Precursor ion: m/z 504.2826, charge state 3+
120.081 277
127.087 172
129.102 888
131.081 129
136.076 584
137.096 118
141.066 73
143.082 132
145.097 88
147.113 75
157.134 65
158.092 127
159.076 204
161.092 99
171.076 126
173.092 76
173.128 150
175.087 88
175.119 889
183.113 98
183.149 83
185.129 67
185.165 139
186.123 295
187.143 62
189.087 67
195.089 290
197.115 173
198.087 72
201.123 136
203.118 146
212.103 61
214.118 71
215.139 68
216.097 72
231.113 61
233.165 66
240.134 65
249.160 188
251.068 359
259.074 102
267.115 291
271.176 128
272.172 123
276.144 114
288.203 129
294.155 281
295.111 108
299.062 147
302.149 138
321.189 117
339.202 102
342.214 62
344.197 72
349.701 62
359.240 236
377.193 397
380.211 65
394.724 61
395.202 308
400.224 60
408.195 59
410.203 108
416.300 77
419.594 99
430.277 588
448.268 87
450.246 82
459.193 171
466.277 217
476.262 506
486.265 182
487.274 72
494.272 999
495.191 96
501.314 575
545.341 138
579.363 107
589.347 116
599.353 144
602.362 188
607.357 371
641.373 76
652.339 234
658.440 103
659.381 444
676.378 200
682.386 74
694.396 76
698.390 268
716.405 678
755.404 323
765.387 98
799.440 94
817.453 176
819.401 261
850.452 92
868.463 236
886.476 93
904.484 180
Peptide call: HGVTVLSTGGTAAALR
Reliability: 99%
Could also be: none
Modifications: none
Elemental formula: C64H111N21O21
Mass error: -0.2 ppm
Matched intensity: 57%
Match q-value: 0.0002
Species: Salpingoeca rosetta
Observed mass: 1509.826 Da
Residues the ladder does not order: H1-G2
Annotation: b5 (494.27), y1 (175.12), y8 (716.41), y4 (430.28), y5 (501.31), b5-H2O (476.26), y7 (659.38), b4-H2O (377.19), b6 (607.36), b4 (395.20), b2 (195.09), b3 (294.16), y8-H2O (698.39), y3 (359.24), a5 (466.28), internal TG (159.08), b7-H2O (676.38), y6 (602.36), y10 (904.48), y9 (817.45), internal VT-CO (173.13), internal VT (201.12), internal AA (143.08), internal TG-CO (131.08), y2 (288.20), y2-NH3 (271.18), y1-NH3 (158.09), internal ST-H2O (171.08), y7-H2O++ (321.19), b6-H2O (589.35), b3-H2O (276.14), a6 (579.36), internal ST-CO (161.09), internal VT-H2O (183.11), y9-H2O (799.44), y10-H2O (886.48), internal TA-CO (145.10), internal TA (173.09), y7-H2O (641.37), internal TG-H2O (141.07), internal TGG (216.10), internal TGG-H2O (198.09), internal AAA (214.12), internal AL (185.13), internal ST (189.09), internal AL-CO (157.13), y3-NH3 (342.21), y8-H2O++ (349.70), y9-H2O++ (400.22)

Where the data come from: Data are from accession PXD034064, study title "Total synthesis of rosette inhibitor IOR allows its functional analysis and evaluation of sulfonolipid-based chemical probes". Protein cleavage by trypsin.